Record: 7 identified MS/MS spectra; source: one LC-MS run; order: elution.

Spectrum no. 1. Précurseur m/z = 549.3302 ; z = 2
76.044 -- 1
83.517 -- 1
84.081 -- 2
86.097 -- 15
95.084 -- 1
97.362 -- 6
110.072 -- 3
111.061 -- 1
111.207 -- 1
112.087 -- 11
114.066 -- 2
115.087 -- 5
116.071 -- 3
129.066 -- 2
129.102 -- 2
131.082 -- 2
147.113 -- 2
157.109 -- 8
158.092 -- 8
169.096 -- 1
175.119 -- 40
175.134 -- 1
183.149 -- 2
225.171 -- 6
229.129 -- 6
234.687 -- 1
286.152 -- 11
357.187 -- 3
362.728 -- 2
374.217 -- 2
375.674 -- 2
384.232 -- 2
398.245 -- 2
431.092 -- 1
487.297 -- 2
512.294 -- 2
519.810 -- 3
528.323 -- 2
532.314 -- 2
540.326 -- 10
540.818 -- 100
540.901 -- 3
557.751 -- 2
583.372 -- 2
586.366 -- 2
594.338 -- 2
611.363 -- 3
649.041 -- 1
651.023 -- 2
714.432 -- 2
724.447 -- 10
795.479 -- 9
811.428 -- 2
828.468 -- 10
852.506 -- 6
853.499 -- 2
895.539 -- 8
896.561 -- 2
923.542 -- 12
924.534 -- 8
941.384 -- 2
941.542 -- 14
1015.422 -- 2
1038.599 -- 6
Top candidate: RINQVLAGAR
Conf.: almost certain, 99%
Calculated monoisotopic mass: 1096.6465 Da
Neutral mass: 1096.646 Da
Ions assigned:
540.818  precursor-NH3²⁺
175.119  y1
86.097  imm L/I
941.542  y9
923.542  b9
286.152  y3-NH3
112.087  imm R-NH3
540.326  precursor-H2O²⁺
724.447  b6
828.468  y8
795.479  b7
158.092  y1-NH3
924.534  y9-NH3
157.109  y1-H2O
852.506  b8
229.129  y2-NH3
611.363  b5
357.187  y4-NH3
487.297  y5
362.728  b6²⁺
512.294  b4
586.366  y6
129.066  AG internal
374.217  y4
714.432  y7
398.245  b7²⁺
594.338  b5-NH3
384.232  b3

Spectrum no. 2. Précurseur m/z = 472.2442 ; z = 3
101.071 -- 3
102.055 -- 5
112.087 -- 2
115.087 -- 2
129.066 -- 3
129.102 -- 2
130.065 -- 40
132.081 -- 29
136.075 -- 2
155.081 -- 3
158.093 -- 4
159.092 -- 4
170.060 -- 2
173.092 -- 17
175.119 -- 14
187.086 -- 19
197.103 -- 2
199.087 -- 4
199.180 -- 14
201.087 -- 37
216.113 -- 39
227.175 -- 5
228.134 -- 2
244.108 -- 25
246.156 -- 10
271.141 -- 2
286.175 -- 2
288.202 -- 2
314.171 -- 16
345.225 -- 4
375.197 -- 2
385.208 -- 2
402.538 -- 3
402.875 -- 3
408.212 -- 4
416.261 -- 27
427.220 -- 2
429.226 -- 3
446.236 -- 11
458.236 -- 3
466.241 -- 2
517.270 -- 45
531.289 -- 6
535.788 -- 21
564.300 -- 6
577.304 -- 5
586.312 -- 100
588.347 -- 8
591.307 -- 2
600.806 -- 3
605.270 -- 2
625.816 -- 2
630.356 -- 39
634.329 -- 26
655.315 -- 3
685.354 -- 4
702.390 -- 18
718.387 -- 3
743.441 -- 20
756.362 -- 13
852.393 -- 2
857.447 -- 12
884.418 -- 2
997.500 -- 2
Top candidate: GWTGRPTQDAGIR
Conf.: almost certain, 99%
Calculated monoisotopic mass: 1413.7113 Da
Neutral mass: 1413.711 Da
Ions assigned:
586.312  y11²⁺
216.113  a2
416.261  y4
244.108  b2
535.788  y10²⁺
175.119  y1
857.447  y8
531.289  y5
577.304  y11-H2O²⁺
345.225  y3
159.092  imm W
158.093  y1-NH3
101.071  imm Q
429.226  y8²⁺
112.087  imm R-NH3
288.202  y2
466.241  precursor-H2O³⁺

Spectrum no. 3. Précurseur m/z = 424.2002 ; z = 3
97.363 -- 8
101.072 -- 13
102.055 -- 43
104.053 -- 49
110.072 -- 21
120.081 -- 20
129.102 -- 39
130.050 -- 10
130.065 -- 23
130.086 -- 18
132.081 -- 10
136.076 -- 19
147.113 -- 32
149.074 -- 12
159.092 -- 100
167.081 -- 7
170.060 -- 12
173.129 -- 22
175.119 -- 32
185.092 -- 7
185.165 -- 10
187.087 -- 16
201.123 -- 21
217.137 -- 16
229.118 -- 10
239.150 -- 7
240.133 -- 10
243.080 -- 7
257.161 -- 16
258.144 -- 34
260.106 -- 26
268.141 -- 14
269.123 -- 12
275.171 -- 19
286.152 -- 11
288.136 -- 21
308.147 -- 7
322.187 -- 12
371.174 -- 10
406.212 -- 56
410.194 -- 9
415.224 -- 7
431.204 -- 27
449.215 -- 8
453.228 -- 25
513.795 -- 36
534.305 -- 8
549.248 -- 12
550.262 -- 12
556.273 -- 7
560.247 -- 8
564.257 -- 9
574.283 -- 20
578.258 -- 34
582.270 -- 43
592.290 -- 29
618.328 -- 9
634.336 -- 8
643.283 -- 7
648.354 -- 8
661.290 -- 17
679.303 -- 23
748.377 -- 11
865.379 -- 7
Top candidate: ERYETWMQK
Conf.: almost certain, 99%
Calculated monoisotopic mass: 1269.5812 Da
Neutral mass: 1269.579 Da
Ions assigned:
159.092  imm W
406.212  y3
104.053  imm M
102.055  a1
129.102  y1-H2O
578.258  b4
258.144  y2-NH3
147.113  y1
592.290  y4
431.204  b3-H2O
260.106  MQ internal
679.303  b5
288.136  y4-NH3²⁺
574.283  y4-H2O
275.171  y2
136.076  imm Y
130.086  y1-NH3
661.290  b5-H2O
257.161  y2-H2O
268.141  b2-H2O
101.072  imm Q
550.262  a4
269.123  b2-NH3
286.152  b2
560.247  b4-H2O
449.215  b3
865.379  b6

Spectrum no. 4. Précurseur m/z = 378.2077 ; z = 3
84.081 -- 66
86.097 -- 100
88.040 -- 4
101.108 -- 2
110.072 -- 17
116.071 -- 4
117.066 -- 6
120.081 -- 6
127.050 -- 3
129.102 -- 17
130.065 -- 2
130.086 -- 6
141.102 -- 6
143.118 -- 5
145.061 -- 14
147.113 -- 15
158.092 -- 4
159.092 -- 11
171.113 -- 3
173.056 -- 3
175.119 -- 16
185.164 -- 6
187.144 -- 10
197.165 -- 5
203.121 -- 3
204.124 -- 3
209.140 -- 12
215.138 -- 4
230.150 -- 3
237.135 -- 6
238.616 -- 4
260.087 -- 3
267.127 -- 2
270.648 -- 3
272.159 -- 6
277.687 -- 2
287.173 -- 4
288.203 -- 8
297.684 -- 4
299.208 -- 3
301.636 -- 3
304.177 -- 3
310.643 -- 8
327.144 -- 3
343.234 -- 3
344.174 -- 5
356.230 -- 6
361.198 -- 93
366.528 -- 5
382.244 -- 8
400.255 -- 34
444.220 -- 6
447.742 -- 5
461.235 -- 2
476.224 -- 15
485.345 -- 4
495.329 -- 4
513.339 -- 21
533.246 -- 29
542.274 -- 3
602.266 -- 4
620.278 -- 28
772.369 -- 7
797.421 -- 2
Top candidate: KTIGLSGDWR
Conf.: almost certain, 99%
Calculated monoisotopic mass: 1131.6037 Da
Neutral mass: 1131.601 Da
Ions assigned:
86.097  imm L/I
361.198  y2
84.081  imm K-NH3
400.255  b4
533.246  y4
620.278  y5
513.339  b5
175.119  y1
476.224  y3
145.061  SG internal
159.092  imm W
187.144  TI-CO internal
310.643  y5²⁺
382.244  b4-H2O
772.369  y7-H2O
117.066  SG-CO internal
272.159  TIG internal
143.118  IG-CO internal
344.174  y2-NH3
485.345  a5
602.266  y5-H2O
495.329  b5-H2O
238.616  y3²⁺
158.092  y1-NH3
88.040  imm D
215.138  TI internal
127.050  SG-H2O internal
173.056  GD internal
230.150  b2
301.636  y5-H2O²⁺
343.234  b3
171.113  IG internal
260.087  SGD internal
267.127  y4²⁺
101.108  a1

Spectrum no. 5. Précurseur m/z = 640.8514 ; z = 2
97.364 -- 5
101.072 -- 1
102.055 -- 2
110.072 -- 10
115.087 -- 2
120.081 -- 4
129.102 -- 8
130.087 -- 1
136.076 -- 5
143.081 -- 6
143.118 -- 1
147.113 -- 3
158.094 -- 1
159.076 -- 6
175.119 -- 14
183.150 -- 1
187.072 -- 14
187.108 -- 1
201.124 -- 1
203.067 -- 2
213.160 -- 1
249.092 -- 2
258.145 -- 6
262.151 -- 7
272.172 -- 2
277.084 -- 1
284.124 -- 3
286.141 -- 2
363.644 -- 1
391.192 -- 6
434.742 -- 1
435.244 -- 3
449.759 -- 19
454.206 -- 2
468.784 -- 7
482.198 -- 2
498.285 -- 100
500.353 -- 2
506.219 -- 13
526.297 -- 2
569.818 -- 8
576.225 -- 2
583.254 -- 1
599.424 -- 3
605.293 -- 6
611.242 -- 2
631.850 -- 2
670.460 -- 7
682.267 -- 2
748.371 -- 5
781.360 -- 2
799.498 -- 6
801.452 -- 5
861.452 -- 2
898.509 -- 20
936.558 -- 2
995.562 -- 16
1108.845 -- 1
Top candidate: AASDHEAVVLLR
Conf.: almost certain, 99%
Calculated monoisotopic mass: 1279.6884 Da
Neutral mass: 1279.688 Da
Ions assigned:
175.119  y1
110.072  imm H
569.818  y10²⁺
670.460  y6
468.784  y8²⁺
799.498  y7
143.081  b2
599.424  y5
611.242  b6
526.297  y9²⁺
454.206  a5
102.055  imm E
631.850  precursor-H2O²⁺
115.087  a2
682.267  b7
936.558  y8
500.353  y4
482.198  b5
158.094  y1-NH3

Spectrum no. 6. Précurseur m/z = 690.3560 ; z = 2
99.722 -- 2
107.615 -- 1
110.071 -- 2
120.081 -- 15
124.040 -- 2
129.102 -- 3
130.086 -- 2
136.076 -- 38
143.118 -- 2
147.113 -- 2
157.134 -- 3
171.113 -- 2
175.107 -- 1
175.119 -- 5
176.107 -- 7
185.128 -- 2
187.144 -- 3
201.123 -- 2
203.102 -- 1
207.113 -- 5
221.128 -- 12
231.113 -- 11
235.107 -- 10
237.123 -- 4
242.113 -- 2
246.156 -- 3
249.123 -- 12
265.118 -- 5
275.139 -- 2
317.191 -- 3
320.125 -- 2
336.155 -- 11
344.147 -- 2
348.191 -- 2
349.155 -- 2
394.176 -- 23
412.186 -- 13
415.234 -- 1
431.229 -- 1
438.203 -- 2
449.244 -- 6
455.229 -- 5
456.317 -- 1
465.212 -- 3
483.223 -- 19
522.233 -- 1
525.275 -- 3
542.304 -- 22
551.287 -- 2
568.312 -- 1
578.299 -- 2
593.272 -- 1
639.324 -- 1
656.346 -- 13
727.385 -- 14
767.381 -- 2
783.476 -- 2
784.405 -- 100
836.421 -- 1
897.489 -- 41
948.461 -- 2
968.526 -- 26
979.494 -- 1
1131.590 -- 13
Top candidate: FTYAIGANPQAAR
Conf.: almost certain, 99%
Calculated monoisotopic mass: 1378.6993 Da
Neutral mass: 1378.697 Da
Ions assigned:
784.405  y8
897.489  y9
136.076  imm Y
968.526  y10
394.176  b3-H2O
542.304  y5
483.223  b4
120.081  imm F
727.385  y7
412.186  b3
656.346  y6
1131.590  y11
249.123  b2
221.128  a2
231.113  b2-H2O
336.155  TYA internal
235.107  YA internal
449.244  y9²⁺
175.119  y1
455.229  a4
265.118  TY internal
207.113  YA-CO internal
237.123  TY-CO internal
465.212  b4-H2O
525.275  y5-NH3
317.191  y3
157.134  AI-CO internal
246.156  y2
767.381  y8-NH3
348.191  YAI internal
185.128  AI internal
578.299  b5-H2O
143.118  IG-CO internal
171.113  IG internal
639.324  y6-NH3

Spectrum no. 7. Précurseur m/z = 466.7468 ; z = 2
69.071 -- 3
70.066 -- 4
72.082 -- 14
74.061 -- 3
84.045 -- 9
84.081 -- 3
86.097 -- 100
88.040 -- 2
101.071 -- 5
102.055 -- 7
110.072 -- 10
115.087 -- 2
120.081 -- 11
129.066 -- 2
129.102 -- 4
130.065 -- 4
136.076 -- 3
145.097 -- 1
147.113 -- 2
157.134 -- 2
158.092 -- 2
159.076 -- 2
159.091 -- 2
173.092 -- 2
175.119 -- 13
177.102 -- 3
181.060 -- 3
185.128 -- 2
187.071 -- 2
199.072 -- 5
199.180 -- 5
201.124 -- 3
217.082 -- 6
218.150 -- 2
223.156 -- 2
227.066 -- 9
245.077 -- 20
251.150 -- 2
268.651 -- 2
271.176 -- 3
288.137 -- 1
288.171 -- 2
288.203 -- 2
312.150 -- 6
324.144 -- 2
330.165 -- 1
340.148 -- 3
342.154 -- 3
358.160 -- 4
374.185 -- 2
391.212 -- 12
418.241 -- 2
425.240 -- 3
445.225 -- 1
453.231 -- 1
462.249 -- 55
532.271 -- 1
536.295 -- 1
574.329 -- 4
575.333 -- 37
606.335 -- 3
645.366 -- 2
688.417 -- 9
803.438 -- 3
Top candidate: EDIIACIR
Conf.: highly likely, 90%
Neutral mass: 931.479 Da
Ions assigned:
86.097  imm L/I
462.249  y4
575.333  y5
245.077  b2
175.119  y1
391.212  y3
688.417  y6
227.066  b2-H2O
84.045  imm E-H2O
102.055  a1
217.082  a2
358.160  b3
803.438  y7
271.176  y2-NH3
340.148  b3-H2O
88.040  imm D
288.203  y2
158.092  y1-NH3
288.171  y5²⁺
185.128  IA internal
157.134  IA-CO internal
374.185  y3-NH3
330.165  a3
445.225  y4-NH3
453.231  b4-H2O
288.137  IAC internal
Probable co-eluting peptide: HALGGLGFAGVSGVR, charge 3, m/z 466.59; its peaks: y4 418.241, y6 574.329, b7 606.335, y7 645.366

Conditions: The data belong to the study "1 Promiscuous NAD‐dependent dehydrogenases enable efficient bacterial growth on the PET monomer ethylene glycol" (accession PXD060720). The biological material was derived from Paracoccus denitrificans SD1. Experimental condition: material: cells. Proteins were cut into peptides with trypsin. Instrument: Orbitrap Exploris 480, HCD.